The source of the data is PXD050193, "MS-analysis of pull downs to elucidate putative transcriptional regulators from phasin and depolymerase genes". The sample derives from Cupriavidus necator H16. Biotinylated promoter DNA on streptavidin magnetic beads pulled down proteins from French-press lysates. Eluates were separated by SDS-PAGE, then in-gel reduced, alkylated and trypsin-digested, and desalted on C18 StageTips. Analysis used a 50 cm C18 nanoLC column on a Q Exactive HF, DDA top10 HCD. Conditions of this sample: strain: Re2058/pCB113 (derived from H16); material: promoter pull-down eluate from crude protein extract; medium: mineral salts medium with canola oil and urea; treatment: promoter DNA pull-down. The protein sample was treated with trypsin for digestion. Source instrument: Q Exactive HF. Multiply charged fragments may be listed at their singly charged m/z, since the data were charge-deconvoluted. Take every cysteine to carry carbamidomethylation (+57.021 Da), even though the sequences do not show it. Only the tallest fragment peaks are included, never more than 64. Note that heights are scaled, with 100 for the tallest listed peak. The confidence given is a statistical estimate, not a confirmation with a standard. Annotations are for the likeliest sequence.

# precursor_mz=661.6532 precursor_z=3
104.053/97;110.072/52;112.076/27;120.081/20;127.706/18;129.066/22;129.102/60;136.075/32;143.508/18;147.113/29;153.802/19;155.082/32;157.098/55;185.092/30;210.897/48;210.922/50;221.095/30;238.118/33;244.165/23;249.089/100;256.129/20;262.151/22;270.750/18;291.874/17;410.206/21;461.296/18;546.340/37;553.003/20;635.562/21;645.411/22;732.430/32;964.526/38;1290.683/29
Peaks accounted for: y1 +K 147.113 | y5 546.340 | y6 +V 645.411 | y7 +S 732.430 | y9 +TM 964.526 | y13 1290.683 | b2 +M[Oxidation]T 249.089 | y1-18 129.102 | b2-64 185.092 | a2 221.095 | int. PGT-18 238.118 | int. PGT 256.129 | imm. M 104.053
Likeliest peptide: M[Oxidation]TMQGGAPGTATMSVSGVRK - 85%; MTM[Oxidation]QGGAPGTATMSVSGVRK - 5%
Positional isomers that this scan does not fully resolve.
Bond coverage: 7 of 19
Protein: Membrane protein (H16_A0993, Q0KCY5)
Protein's organism: Cupriavidus necator
Observed mass: 1981.938 Da